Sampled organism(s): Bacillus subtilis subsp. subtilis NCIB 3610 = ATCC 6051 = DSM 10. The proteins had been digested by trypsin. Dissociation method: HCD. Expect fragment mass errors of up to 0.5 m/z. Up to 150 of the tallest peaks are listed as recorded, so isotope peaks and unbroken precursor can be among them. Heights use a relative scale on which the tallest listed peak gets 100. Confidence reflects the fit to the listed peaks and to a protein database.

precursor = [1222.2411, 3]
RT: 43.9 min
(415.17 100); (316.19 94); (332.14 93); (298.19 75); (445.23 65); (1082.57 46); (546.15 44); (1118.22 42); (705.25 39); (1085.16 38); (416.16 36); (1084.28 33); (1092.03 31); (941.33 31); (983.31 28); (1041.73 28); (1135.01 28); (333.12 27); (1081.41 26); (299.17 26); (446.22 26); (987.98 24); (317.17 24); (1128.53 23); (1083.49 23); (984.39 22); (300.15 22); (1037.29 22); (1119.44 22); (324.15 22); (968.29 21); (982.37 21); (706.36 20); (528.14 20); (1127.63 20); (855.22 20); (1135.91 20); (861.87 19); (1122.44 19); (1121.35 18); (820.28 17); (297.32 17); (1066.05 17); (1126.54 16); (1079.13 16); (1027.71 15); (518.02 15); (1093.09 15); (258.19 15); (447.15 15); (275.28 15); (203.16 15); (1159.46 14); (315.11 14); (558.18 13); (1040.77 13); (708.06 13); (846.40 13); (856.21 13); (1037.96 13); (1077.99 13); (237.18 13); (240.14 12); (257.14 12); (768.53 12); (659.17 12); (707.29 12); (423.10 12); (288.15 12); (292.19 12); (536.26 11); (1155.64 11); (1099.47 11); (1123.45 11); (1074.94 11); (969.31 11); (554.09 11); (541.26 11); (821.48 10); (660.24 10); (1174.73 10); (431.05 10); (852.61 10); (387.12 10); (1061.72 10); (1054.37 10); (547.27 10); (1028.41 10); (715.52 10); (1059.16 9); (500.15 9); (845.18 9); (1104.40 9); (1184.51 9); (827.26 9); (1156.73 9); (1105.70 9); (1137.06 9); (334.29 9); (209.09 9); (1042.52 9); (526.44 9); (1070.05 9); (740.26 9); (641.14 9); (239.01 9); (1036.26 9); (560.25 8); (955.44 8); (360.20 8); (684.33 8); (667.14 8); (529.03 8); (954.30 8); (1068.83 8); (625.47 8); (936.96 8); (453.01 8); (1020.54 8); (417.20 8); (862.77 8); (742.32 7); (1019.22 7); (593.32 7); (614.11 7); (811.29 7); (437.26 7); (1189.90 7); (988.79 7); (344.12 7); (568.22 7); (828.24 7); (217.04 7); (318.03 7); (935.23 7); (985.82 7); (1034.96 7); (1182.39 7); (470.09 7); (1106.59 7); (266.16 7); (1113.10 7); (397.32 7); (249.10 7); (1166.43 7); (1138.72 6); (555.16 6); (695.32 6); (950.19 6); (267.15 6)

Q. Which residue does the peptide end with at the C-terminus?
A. Lysine (K)

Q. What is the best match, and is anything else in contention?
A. DSLVMLGEHVTTDAGTGC(cam)VHTAPGHGEDDFIIGQK
Match confidence: 0.99
Also possible: -

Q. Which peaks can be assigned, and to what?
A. 203.16: b2+ | 275.28: y2+ | 288.15: a3+ | 298.19: b3-H2O+ | 316.19: b3+ | 332.14: y3+ | 415.17: b4+ | 416.16: b4+ isotope | 445.23: y4+ | 446.22: y4+ isotope | 541.26: b10++ or y5-NH3+ | 546.15: b5+ | 547.27: b5+ isotope | 558.18: y5+ | 659.17: b6+ | 705.25: y6+ | 706.36: y6+ isotope | 742.32: y14++ | 820.28: y7+ | 821.48: y7+ isotope | 982.37: b9+ | 1070.05: y20++ | 1081.41: b10+ | 1082.57: b21-H2O++ | 1084.28: y31+++ | 1118.22: b22-H2O++ | 1121.35: y10+